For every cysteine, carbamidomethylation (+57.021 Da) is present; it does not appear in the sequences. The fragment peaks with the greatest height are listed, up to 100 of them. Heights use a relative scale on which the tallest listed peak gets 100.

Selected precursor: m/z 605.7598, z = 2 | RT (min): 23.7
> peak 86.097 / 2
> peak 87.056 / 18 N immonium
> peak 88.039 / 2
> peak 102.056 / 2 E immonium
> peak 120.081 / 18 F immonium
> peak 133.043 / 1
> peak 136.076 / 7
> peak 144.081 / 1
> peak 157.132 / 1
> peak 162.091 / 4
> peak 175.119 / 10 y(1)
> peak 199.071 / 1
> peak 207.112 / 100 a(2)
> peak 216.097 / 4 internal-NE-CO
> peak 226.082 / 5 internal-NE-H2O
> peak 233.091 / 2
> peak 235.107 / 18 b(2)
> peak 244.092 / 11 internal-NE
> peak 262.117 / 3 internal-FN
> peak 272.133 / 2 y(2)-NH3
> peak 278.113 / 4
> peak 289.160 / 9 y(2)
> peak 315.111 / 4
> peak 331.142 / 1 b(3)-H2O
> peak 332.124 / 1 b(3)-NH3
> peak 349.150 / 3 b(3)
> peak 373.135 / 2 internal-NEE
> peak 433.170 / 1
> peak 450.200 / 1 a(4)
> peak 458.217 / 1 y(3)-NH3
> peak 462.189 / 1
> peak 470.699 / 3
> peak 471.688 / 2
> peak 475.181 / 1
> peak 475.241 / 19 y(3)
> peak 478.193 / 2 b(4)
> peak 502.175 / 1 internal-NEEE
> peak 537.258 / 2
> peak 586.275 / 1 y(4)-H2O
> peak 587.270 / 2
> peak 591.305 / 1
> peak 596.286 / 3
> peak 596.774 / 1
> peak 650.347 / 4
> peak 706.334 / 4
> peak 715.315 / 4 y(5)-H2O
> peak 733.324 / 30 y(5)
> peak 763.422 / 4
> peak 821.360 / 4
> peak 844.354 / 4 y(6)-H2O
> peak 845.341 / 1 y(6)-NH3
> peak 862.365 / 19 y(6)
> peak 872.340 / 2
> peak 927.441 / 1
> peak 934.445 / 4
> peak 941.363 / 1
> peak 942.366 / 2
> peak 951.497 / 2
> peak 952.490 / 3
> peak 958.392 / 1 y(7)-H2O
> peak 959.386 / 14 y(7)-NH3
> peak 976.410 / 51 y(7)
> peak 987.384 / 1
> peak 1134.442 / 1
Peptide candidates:
1) SFNEEEWNR, 0.99
Modifications: none | Formula: C52H71N15O19 | Precursor mass error: -0.0 ppm | Intensity explained: 82% | Backbone bonds with an ion: 6 of 8 | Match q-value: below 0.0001 | Residues whose order the peaks leave open: S1-F2

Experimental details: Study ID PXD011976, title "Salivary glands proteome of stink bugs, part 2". Sample origin: Nezara viridula. The sample: material: salivary glands; sex and stage: mature female; extract: soluble protein extract, trypsin digest. Digestion was done with trypsin. Note that the instrument was Q Exactive Plus.